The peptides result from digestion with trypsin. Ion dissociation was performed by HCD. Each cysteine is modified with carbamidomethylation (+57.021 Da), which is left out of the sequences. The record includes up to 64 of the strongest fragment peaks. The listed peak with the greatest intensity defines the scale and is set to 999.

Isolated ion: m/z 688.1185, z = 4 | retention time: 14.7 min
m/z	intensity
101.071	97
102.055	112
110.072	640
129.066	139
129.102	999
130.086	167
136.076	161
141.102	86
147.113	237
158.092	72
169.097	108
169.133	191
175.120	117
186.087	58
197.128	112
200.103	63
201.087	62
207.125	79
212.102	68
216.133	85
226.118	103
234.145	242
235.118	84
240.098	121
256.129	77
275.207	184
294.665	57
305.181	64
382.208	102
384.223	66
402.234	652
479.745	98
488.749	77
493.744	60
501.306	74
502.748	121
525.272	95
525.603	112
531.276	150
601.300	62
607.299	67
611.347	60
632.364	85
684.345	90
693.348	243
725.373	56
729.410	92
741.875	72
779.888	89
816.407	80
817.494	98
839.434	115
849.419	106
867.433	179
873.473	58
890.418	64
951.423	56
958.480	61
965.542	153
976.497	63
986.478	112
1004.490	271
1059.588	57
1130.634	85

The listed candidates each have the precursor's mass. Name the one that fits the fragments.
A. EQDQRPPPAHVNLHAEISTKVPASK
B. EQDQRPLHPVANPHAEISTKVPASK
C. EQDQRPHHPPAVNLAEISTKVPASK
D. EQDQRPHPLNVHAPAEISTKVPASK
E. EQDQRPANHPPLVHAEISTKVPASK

It is B, EQDQRPLHPVANPHAEISTKVPASK. Matching the b and y ions to the spectrum gives 11 for A, 14 for B, 10 for C, 10 for D and 11 for E.

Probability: 99%
Labelled peaks:
- 147.113: y1
- 234.145: y2
- 305.181: y3
- 402.234: y4
- 501.306: y5
- 1130.634: y11
- 873.473: y17^2
- 867.433: b7
- 1004.490: b8
- 502.748: b8^2
- 693.348: b12^2
- 741.875: b13^2
- 607.299: b16^3
- 839.434: b23^3
- 129.102: y1-18
- 130.086: y1-17
- 216.133: y2-18
- 384.223: y4-18
- 240.098: b2-18
- 849.419: b7-18
- 986.478: b8-18
- 493.744: b8-18^2
- 684.345: b12-18^2
- 958.480: b17-17^2
- 102.055: a1
- 976.497: a8
- 141.102: internal-PA-28
- 158.092: internal-AN-28
- 169.097: internal-PA
- 169.133: internal-PV-28
- 186.087: internal-AN
- 197.128: internal-PV
- 201.087: internal-AE
- 207.125: internal-HP-28
- 212.102: internal-NP
- 235.118: internal-HP
- 256.129: internal-PAS
- 382.208: internal-PVAN
- 101.071: immonium Q
- 110.072: immonium H